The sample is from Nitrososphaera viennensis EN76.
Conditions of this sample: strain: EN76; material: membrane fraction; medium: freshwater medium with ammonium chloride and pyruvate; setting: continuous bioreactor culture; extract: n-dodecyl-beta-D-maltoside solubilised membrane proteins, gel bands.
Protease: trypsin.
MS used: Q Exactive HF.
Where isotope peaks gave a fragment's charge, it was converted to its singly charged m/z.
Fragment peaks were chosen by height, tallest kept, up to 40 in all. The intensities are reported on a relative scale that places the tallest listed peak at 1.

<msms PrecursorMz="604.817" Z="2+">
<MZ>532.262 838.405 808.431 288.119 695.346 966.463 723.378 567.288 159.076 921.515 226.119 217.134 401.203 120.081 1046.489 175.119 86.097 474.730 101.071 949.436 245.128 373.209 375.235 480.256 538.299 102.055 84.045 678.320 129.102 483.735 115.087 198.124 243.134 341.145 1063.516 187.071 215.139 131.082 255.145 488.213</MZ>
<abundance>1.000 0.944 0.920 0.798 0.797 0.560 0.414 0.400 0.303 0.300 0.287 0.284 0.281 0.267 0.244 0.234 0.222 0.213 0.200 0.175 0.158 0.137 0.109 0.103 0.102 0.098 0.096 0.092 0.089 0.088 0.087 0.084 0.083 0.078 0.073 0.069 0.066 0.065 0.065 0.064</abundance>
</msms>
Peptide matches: {"TGEIIQSYAAR": "99%"}
Formula: C52H85N15O18
Share of listed intensity explained: 49%
Bonds covered: 7 of 10
Organism: Nitrososphaera viennensis
Neutral mass: 1207.619 Da
Fragment annotation:
y1+ +R: 175.119
y4+ +YAA: 480.256
y5+ +S: 567.288
y6+ +Q: 695.346
y7+ +I: 808.431
y8+ +I: 921.515
b2+ +TG: 159.076
b3+ +E: 288.119
b4+ +I: 401.203
y6-NH3+: 678.320
a2+: 131.082
a4+: 373.209
int(GE): 187.071
int(EI-CO): 215.139
int(EI): 243.134
imm E-H2O: 84.045
imm L/I: 86.097
imm Q: 101.071
imm E: 102.055